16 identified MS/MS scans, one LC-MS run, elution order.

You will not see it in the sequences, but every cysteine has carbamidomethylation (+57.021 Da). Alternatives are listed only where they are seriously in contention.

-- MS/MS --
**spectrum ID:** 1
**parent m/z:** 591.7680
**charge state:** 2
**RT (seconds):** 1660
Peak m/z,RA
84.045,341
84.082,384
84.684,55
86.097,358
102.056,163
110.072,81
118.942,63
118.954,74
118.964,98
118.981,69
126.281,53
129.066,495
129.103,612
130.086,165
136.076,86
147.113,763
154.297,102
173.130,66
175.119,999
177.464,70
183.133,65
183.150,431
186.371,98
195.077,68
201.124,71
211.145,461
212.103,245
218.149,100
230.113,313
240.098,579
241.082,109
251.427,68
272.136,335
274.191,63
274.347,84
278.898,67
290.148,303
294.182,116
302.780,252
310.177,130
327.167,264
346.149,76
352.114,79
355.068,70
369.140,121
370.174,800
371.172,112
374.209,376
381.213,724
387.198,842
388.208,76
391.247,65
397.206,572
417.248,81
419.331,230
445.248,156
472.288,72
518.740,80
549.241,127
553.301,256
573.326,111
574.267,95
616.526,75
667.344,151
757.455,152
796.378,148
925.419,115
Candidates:
* EQEENGVSYK: high
Ions assigned:
  147.11 y1
  310.18 y2
  397.21 y3
  553.30 y5
  667.34 y6
  796.38 y7
  925.42 y8
  129.10 y1-H2O
  130.09 y1-NH3
  518.74 y9-NH3^2
  240.10 b2-H2O
  241.08 b2-NH3
  369.14 b3-H2O
  102.06 a1
  230.11 a2
  84.05 E-H2O immonium
  84.08 K-NH3 immonium
  136.08 Y immonium

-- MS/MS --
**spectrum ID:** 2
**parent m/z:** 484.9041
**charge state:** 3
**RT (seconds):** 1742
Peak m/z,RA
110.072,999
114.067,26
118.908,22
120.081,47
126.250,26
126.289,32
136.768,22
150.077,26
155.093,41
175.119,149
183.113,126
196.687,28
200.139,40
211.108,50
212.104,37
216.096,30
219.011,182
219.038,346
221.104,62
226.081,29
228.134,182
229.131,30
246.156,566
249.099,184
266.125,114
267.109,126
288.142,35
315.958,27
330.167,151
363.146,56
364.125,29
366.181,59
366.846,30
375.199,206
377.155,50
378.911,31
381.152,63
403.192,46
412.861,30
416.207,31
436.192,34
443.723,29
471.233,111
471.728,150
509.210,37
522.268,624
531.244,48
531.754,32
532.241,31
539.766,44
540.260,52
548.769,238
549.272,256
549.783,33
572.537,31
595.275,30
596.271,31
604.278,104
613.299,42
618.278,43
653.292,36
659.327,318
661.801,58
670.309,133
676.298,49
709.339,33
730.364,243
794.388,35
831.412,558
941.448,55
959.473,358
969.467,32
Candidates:
* INEHQTAHFEAR: high
Ions assigned:
  175.12 y1
  246.16 y2
  375.20 y3
  522.27 y4
  659.33 y5
  330.17 y5^2
  730.36 y6
  831.41 y7
  416.21 y7^2
  959.47 y8
  548.77 y9^2
  366.18 y9^3
  670.31 y11^2
  228.13 b2
  794.39 b7
  604.28 b10^2
  229.13 y2-NH3
  471.23 y8-H2O^2
  471.73 y8-NH3^2
  540.26 y9-NH3^2
  661.80 y11-NH3^2
  211.11 b2-NH3
  531.24 b9-NH3^2
  595.28 b10-H2O^2
  200.14 a2
  249.10 internal EH-H2O
  266.13 internal HQ
  267.11 internal EH
  381.15 internal NEH
  509.21 internal NEHQ
  110.07 H immonium
  120.08 F immonium
  549.27 y9^2 13C

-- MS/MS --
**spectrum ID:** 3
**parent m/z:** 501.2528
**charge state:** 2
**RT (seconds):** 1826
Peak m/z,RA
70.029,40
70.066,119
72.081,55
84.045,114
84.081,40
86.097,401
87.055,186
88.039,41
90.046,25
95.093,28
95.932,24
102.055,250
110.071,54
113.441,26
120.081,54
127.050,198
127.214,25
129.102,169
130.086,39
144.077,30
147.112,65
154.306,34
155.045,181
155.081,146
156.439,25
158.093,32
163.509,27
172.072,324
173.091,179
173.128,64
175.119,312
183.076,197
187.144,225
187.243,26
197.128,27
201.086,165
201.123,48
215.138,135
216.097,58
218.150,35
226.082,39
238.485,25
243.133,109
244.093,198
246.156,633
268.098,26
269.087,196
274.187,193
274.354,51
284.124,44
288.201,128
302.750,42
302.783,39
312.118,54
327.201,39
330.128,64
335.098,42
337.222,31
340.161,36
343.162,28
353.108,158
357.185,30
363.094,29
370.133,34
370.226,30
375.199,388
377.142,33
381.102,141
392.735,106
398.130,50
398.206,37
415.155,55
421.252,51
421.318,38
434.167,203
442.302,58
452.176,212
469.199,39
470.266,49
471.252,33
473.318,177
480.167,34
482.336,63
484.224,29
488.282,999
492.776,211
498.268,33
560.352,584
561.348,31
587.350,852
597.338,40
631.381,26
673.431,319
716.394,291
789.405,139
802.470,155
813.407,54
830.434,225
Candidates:
* GNNEVLEAR: high
Ions assigned:
  175.12 y1
  246.16 y2
  375.20 y3
  488.28 y4
  587.35 y5
  716.39 y6
  830.43 y7
  172.07 b2
  415.16 b4
  158.09 y1-NH3
  357.19 y3-H2O
  471.25 y4-NH3
  813.41 y7-NH3
  155.05 b2-NH3
  269.09 b3-NH3
  398.13 b4-NH3
  144.08 a2
  173.09 internal EA-CO
  183.08 internal EA-H2O
  201.09 internal EA
  215.14 internal LE-CO
  216.10 internal NE-CO
  226.08 internal NE-H2O
  243.13 internal LE
  244.09 internal NE
  343.16 internal NEV
  72.08 V immonium
  84.05 E-H2O immonium
  86.10 L/I immonium
  87.06 N immonium
  102.06 E immonium

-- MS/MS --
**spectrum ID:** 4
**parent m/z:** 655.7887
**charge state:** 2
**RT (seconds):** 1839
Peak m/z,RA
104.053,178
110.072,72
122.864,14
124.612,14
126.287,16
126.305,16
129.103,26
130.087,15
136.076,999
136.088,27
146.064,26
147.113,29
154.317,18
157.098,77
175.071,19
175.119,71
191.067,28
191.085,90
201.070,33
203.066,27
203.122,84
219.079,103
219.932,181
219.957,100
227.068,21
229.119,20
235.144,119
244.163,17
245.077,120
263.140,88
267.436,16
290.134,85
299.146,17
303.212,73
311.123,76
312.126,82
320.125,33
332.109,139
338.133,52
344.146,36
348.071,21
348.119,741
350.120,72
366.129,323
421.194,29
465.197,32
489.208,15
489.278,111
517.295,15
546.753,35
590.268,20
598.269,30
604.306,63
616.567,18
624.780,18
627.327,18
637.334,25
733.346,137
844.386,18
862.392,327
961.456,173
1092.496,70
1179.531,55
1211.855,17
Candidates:
* MSMVEEDGEKR: high
Ions assigned:
  175.12 y1
  303.21 y2
  489.28 y4
  604.31 y5
  733.35 y6
  862.39 y7
  961.46 y8
  1092.50 y9
  546.75 y9^2
  1179.53 y10
  590.27 y10^2
  219.08 b2
  350.12 b3
  844.39 y7-H2O
  201.07 b2-H2O
  332.11 b3-H2O
  191.09 a2
  104.05 M immonium

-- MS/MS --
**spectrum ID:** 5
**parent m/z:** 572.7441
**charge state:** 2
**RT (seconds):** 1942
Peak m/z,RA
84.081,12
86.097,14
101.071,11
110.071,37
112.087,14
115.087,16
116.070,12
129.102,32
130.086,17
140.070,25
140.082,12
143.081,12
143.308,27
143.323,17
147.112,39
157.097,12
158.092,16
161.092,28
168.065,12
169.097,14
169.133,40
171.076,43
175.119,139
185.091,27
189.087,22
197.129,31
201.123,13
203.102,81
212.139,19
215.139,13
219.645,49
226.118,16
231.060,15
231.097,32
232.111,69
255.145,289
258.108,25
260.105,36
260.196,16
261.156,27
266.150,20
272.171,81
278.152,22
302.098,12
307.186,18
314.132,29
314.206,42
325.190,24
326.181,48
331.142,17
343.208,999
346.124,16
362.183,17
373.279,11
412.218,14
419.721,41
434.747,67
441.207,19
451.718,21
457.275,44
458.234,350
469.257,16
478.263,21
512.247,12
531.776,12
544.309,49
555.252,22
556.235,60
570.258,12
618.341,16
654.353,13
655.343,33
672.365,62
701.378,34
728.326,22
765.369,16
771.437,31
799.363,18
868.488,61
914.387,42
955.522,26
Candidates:
* TEDAGTYEMK: fairly high
Ions assigned:
  147.11 y1
  278.15 y2
  570.26 y4
  728.33 y6
  799.36 y7
  914.39 y8
  231.10 b2
  346.12 b3
  129.10 y1-H2O
  130.09 y1-NH3
  203.10 a2
  84.08 K-NH3 immonium
Probably co-isolated: TSSPVQSPVNK (2+), giving b2 189.09, y2 261.16, y4 457.28, y5 544.31, y6 672.37, y7 771.44, y8 868.49, y9 955.52

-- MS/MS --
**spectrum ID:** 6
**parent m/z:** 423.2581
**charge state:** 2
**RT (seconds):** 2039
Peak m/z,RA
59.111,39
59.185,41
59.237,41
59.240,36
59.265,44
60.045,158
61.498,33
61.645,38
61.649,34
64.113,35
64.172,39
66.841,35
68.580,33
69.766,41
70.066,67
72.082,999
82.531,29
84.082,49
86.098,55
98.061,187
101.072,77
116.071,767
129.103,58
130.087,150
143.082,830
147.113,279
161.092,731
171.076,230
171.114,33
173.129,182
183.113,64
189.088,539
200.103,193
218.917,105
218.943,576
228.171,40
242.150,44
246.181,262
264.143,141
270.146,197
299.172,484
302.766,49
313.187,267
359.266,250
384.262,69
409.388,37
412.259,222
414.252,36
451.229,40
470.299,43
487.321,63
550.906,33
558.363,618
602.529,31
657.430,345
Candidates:
* STVAQIVK: high
Ions assigned:
  147.11 y1
  246.18 y2
  359.27 y3
  487.32 y4
  558.36 y5
  657.43 y6
  189.09 b2
  129.10 y1-H2O
  130.09 y1-NH3
  228.17 y2-H2O
  470.30 y4-NH3
  171.08 b2-H2O
  270.15 b3-H2O
  60.05 a1
  161.09 a2
  414.25 p-H2O^2
  171.11 internal VA
  200.10 internal AQ
  242.15 internal QI
  299.17 internal VAQ
  313.19 internal AQI
  412.26 internal VAQI
  72.08 V immonium
  84.08 K-NH3 immonium
  86.10 L/I immonium
  101.07 Q immonium

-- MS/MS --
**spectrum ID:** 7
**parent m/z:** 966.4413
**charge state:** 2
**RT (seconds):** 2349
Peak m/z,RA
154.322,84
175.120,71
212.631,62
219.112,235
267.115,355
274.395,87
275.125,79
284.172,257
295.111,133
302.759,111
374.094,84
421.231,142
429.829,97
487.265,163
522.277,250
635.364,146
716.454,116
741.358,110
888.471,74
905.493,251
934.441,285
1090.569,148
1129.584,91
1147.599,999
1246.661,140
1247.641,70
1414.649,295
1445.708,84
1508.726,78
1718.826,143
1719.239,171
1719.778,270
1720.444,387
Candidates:
* YMEDM(+15.99)VGGQGNVLTHHK: high
Ions assigned:
  284.17 y2
  421.23 y3
  522.28 y4
  635.36 y5
  905.49 y8
  1090.57 y10
  1147.60 y11
  1246.66 y12
  1508.73 y14
  295.11 b2
  888.47 y8-NH3
  1129.58 y11-H2O
  267.12 a2
  934.44 p-CH4SO^2
  275.13 internal HH

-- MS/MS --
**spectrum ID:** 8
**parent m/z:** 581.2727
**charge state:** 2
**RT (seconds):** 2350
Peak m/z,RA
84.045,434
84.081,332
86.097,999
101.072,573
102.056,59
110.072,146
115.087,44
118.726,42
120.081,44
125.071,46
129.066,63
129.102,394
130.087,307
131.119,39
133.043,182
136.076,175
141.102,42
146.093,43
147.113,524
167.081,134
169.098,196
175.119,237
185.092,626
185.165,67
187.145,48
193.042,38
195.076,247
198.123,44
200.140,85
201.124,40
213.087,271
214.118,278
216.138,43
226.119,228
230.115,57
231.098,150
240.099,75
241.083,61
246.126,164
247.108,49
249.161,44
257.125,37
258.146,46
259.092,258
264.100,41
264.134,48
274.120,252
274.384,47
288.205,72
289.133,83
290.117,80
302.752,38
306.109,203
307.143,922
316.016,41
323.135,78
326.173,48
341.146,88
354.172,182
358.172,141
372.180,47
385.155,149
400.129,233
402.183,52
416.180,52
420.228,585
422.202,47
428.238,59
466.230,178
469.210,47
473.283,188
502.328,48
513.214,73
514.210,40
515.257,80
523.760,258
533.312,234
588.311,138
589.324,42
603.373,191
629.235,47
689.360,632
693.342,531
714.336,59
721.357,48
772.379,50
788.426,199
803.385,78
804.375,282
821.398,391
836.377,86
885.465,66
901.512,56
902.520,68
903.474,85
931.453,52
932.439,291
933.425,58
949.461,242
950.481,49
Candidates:
* DPQQCILCK: high
Ions assigned:
  147.11 y1
  307.14 y2
  420.23 y3
  533.31 y4
  693.34 y5
  821.40 y6
  949.46 y7
  523.76 y8^2
  213.09 b2
  341.15 b3
  469.21 b4
  629.24 b5
  129.10 y1-H2O
  130.09 y1-NH3
  289.13 y2-H2O
  290.12 y2-NH3
  804.38 y6-NH3
  932.44 y7-NH3
  195.08 b2-H2O
  323.14 b3-H2O
  185.09 a2
  198.12 internal PQ-CO
  226.12 internal PQ
  246.13 internal CI-CO
  257.13 internal QQ
  274.12 internal CI
  402.18 internal QCI
  514.21 internal PQQC
  84.05 Q-NH3 immonium
  84.08 K-NH3 immonium
  86.10 L/I immonium
  101.07 Q immonium
  133.04 C(cam) immonium

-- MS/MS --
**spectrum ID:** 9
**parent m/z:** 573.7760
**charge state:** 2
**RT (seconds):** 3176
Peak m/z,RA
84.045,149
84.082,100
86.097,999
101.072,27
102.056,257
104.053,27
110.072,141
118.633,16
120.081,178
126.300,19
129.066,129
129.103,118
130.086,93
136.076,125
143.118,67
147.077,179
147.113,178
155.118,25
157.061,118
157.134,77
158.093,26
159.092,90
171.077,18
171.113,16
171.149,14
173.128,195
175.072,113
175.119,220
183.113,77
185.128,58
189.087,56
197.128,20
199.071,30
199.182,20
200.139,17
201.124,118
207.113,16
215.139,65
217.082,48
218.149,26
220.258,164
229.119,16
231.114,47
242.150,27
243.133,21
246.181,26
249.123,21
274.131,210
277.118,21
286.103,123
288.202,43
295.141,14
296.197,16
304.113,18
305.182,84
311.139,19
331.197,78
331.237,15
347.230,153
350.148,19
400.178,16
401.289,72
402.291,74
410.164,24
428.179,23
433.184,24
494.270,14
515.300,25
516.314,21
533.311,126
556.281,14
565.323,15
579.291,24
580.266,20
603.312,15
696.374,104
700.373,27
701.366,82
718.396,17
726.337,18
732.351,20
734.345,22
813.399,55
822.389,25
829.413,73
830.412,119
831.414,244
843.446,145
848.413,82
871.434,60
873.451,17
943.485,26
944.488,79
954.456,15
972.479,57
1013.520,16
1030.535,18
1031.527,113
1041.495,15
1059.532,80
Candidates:
* SSEFYWTVK: high
Ions assigned:
  147.11 y1
  246.18 y2
  347.23 y3
  533.31 y4
  696.37 y5
  843.45 y6
  972.48 y7
  1059.53 y8
  175.07 b2
  304.11 b3
  129.10 y1-H2O
  130.09 y1-NH3
  515.30 y4-H2O
  1041.50 y8-H2O
  157.06 b2-H2O
  286.10 b3-H2O
  147.08 a2
  84.05 E-H2O immonium
  84.08 K-NH3 immonium
  102.06 E immonium
  120.08 F immonium
  136.08 Y immonium
  159.09 W immonium

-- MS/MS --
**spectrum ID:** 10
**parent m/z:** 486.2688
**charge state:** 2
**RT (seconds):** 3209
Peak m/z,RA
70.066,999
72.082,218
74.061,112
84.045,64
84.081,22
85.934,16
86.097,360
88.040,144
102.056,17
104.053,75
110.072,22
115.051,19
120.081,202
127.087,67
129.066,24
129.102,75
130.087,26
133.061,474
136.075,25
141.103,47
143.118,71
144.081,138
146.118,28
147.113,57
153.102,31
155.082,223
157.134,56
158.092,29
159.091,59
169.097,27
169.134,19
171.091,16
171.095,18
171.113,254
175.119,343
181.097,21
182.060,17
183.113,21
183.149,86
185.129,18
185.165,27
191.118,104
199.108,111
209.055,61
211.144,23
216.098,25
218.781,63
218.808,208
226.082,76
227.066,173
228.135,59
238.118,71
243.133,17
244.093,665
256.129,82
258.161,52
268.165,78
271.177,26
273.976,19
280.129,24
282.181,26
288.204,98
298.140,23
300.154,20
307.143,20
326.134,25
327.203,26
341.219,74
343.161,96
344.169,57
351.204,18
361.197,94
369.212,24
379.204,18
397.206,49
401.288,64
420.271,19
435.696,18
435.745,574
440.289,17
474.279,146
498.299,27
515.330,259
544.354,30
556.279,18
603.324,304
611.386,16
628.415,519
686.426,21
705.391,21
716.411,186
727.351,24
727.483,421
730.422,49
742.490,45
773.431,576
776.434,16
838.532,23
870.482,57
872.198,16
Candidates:
* TPGLEIWR: high
Ions assigned:
  175.12 y1
  361.20 y2
  474.28 y3
  603.32 y4
  716.41 y5
  773.43 y6
  870.48 y7
  435.75 y7^2
  199.11 b2
  256.13 b3
  369.21 b4
  158.09 y1-NH3
  344.17 y2-NH3
  181.10 b2-H2O
  238.12 b3-H2O
  351.20 b4-H2O
  74.06 a1
  171.11 a2
  228.14 a3
  341.22 a4
  127.09 internal PG-CO
  155.08 internal PG
  243.13 internal LE
  268.17 internal PGL
  300.15 internal GLE
  397.21 internal PGLE
  70.07 P immonium
  84.05 E-H2O immonium
  86.10 L/I immonium
  102.06 E immonium
  159.09 W immonium

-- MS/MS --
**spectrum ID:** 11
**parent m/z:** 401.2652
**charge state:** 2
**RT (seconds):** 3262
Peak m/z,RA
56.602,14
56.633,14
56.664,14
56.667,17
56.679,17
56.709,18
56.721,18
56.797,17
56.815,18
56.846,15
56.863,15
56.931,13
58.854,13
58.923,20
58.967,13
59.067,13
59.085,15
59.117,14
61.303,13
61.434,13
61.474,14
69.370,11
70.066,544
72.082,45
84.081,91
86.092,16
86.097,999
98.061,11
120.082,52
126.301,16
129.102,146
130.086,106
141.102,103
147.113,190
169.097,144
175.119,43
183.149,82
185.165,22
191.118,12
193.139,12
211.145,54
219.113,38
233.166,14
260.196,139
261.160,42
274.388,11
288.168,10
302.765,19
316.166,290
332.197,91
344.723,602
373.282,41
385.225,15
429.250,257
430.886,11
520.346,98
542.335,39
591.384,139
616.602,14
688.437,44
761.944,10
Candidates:
* LPAFIIK: high
Ions assigned:
  147.11 y1
  260.20 y2
  373.28 y3
  520.35 y4
  591.38 y5
  688.44 y6
  344.72 y6^2
  211.15 b2
  429.25 b4
  542.34 b5
  129.10 y1-H2O
  130.09 y1-NH3
  183.15 a2
  141.10 internal PA-CO
  169.10 internal PA
  191.12 internal AF-CO
  219.11 internal AF
  233.17 internal FI-CO
  261.16 internal FI
  316.17 internal PAF
  332.20 internal AFI
  70.07 P immonium
  84.08 K-NH3 immonium
  86.10 L/I immonium
  120.08 F immonium

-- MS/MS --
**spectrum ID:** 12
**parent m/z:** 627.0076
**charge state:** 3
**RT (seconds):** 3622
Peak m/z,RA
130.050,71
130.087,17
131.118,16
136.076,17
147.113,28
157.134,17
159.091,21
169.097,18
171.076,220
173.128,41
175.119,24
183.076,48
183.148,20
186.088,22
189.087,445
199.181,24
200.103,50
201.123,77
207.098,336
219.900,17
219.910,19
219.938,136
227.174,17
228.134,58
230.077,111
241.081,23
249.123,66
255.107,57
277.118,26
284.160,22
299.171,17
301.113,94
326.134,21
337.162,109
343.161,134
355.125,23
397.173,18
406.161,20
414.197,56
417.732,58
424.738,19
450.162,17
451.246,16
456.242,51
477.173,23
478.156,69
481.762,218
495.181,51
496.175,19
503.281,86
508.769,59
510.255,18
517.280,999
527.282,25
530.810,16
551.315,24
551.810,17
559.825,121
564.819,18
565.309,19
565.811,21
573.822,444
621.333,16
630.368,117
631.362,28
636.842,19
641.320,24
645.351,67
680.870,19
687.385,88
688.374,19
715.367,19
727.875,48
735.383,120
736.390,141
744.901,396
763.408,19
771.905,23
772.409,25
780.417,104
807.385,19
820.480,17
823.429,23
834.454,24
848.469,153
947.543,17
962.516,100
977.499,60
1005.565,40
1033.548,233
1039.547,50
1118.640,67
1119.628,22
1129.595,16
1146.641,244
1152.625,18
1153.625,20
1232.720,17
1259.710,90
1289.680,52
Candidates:
* AQHIRELNALLNDAIST: high
Ions assigned:
  207.10 y2
  200.10 b2
  337.16 b3
  735.38 b6
  848.47 b7
  424.74 b7^2
  962.52 b8
  481.76 b8^2
  1033.55 b9
  517.28 b9^2
  1146.64 b10
  573.82 b10^2
  1259.71 b11
  630.37 b11^2
  687.39 b12^2
  744.90 b13^2
  780.42 b14^2
  189.09 y2-H2O
  715.37 y7-H2O
  763.41 y14-NH3^2
  183.08 b2-NH3
  508.77 b9-NH3^2
  1129.60 b10-NH3
  564.82 b10-H2O^2
  565.31 b10-NH3^2
  736.39 b13-NH3^2
  771.91 b14-NH3^2
  820.48 a7
  1118.64 a10
  621.33 p-NH3^3
  173.13 internal IS-CO
  186.09 internal NA
  199.18 internal LL-CO
  201.12 internal IS
  227.17 internal LL
  228.13 internal LN
  230.08 internal ND
  299.17 internal LNA
  301.11 internal NDA
  343.16 internal LND
  414.20 internal LNDA
  456.24 internal LLND
  565.81 b10-NH3^2 13C
  772.41 b14-NH3^2 13C

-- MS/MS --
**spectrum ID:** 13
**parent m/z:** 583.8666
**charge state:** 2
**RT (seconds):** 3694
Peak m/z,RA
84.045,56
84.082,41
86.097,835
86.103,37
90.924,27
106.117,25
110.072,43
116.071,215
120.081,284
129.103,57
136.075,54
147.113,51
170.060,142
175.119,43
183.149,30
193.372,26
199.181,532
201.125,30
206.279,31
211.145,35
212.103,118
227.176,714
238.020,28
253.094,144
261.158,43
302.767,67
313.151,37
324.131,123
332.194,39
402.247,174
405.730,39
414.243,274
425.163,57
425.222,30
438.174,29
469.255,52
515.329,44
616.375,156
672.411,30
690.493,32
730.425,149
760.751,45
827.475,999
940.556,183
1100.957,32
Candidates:
* LLLPNTLGLGR: high
Ions assigned:
  175.12 y1
  402.25 y4
  515.33 y5
  616.38 y6
  730.43 y7
  827.48 y8
  414.24 y8^2
  940.56 y9
  227.18 b2
  405.73 y8-NH3^2
  199.18 a2
  183.15 internal LP-CO
  211.15 internal LP
  212.10 internal PN
  313.15 internal PNT
  86.10 L/I immonium

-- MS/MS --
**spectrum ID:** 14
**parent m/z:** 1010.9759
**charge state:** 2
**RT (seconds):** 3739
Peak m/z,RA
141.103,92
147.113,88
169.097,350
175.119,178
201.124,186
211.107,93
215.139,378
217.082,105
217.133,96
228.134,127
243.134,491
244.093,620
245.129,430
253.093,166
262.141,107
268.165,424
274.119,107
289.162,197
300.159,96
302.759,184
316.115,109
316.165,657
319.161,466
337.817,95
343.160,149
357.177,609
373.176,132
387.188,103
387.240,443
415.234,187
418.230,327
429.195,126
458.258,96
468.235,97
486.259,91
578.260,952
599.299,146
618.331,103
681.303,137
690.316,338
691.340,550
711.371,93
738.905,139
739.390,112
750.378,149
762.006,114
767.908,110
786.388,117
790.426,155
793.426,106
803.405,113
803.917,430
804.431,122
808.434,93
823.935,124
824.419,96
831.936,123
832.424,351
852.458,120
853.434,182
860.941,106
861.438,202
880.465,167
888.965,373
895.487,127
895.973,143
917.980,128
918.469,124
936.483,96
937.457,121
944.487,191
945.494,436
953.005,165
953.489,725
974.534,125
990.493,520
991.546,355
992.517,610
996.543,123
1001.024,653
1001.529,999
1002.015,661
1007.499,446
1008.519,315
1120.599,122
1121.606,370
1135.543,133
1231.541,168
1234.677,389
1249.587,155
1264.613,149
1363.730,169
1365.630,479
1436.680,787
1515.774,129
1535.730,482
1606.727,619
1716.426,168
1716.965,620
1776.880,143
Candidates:
* FPAVGGNECVAEVICVGDK: high
Ions assigned:
  147.11 y1
  262.14 y2
  319.16 y3
  418.23 y4
  578.26 y5
  691.34 y6
  990.49 y9
  1249.59 y11
  1606.73 y15
  245.13 b2
  316.17 b3
  415.23 b4
  1231.54 b12
  681.30 y12-NH3^2
  217.13 a2
  387.24 a4
  228.13 internal AVG
  268.17 internal PAV
Probably co-isolated: LGSEVVATEQGFIAGGTDNR (2+), giving y1 175.12, y2 289.16, b4 387.19, b5 486.26, y7 690.32, y8 803.41, y11 1135.54, y14 1436.68

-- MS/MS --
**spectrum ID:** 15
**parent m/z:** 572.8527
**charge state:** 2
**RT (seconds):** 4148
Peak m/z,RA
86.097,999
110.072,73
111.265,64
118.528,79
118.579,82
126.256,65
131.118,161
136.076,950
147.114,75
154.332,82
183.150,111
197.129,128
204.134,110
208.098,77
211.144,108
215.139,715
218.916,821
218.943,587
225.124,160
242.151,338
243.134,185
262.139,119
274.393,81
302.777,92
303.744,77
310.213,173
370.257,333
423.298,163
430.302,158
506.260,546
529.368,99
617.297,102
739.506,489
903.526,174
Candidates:
* ELYPLVLLGK: high
Ions assigned:
  147.11 y1
  204.13 y2
  430.30 y4
  529.37 y5
  739.51 y7
  370.26 y7^2
  243.13 b2
  225.12 b2-H2O
  215.14 a2
  183.15 internal PL-CO
  211.14 internal PL
  310.21 internal PLV
  423.30 internal PLVL
  86.10 L/I immonium
  136.08 Y immonium

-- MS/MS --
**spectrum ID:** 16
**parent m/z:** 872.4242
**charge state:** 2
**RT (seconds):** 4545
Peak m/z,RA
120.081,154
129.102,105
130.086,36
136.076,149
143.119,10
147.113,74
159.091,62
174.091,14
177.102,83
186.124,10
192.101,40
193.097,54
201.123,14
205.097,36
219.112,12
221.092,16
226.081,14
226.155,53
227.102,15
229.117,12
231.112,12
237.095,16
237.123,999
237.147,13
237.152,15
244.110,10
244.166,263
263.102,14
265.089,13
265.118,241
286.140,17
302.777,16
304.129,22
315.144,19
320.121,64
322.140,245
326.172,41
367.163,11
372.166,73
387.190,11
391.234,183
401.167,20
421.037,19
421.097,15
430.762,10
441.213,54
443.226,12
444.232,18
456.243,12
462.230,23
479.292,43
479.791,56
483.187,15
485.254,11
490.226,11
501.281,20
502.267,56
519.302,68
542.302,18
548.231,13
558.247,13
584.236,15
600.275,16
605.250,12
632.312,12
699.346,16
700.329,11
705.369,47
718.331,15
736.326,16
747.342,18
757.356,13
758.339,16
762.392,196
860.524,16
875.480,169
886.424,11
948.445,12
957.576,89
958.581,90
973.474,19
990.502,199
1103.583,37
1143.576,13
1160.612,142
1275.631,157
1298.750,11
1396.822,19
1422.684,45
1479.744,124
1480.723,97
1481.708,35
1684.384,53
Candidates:
* TYGFDGLDLGWQFPK: high
Ions assigned:
  147.11 y1
  244.17 y2
  391.23 y3
  705.37 y5
  762.39 y6
  875.48 y7
  990.50 y8
  1103.58 y9
  1160.61 y10
  1275.63 y11
  1479.74 y13
  265.12 b2
  322.14 b3
  584.24 b5
  129.10 y1-H2O
  130.09 y1-NH3
  226.16 y2-H2O
  501.28 y4-H2O
  502.27 y4-NH3
  973.47 y8-NH3
  1143.58 y10-NH3
  304.13 b3-H2O
  736.33 b7-H2O
  237.12 a2
  177.10 internal GF-CO
  193.10 internal YG-CO
  201.12 internal LD-CO
  205.10 internal GF
  221.09 internal YG
  229.12 internal LD
  244.11 internal GW
  263.10 internal FD
  286.14 internal DGL
  315.14 internal WQ
  372.17 internal GWQ
  401.17 internal DGLD
  483.19 internal YGFD
  485.25 internal LGWQ
  120.08 F immonium
  136.08 Y immonium
  159.09 W immonium

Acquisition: Organism(s): Drosophila melanogaster. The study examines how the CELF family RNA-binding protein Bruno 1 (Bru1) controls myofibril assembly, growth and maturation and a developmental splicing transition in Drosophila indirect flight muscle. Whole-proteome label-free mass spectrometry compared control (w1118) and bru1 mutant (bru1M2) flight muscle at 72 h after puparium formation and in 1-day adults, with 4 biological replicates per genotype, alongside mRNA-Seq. Conditions of this sample: material: flight muscle. The digesting enzyme was trypsin. Acquired on Q Exactive HF with HCD.